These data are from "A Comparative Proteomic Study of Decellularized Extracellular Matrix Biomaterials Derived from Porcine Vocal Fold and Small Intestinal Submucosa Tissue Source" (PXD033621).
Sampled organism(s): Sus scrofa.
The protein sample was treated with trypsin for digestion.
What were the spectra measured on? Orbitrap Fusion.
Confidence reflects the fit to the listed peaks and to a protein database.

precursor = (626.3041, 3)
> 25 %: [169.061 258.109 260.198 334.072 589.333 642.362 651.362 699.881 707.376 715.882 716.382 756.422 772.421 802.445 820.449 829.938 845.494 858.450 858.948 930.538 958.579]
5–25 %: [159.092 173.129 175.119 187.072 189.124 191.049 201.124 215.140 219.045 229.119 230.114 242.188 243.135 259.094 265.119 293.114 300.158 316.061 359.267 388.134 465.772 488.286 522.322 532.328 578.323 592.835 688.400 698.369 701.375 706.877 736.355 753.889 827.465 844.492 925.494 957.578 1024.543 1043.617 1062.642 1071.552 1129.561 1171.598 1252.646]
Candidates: {"C[Carboxymethyl]GDLEEELKNVTNNLK": 0.99}
PTMs: carboxymethylation on C1; Error: +1.1 ppm; Share of listed intensity explained: 55%; Cleavages seen: 12 of 15; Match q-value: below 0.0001; From protein: Tropomyosin alpha-4 chain (TPM4, P67937); Residues: 154-169
Labelled peaks: 173.129 (int VT-CO), 191.049 (a2), 201.124 (int VT), 215.140 (int LE-CO), 219.045 (b2), 229.119 (int DL), 242.188 (y2-H2O), 243.135 (int LE), 259.094 (int EE), 260.198 (y2), 316.061 (b3-H2O), 334.072 (b3), 388.134 (int EEE), 465.772 (y8(2+)), 488.286 (y4), 522.322 (y9(2+)), 578.323 (y10-NH3(2+)), 589.333 (y5), 642.362 (y11-H2O(2+)), 651.362 (y11(2+)), 688.400 (y6), 706.877 (y12-H2O(2+)), 707.376 (y12-H2O(2+) 13C), 715.882 (y12(2+)), 716.382 (y12(2+) 13C), 772.421 (y13(2+)), 802.445 (y7), 829.938 (y14(2+)), 858.450 (y15(2+)), 858.948 (y15(2+) 13C), 930.538 (y8), 1043.617 (y9)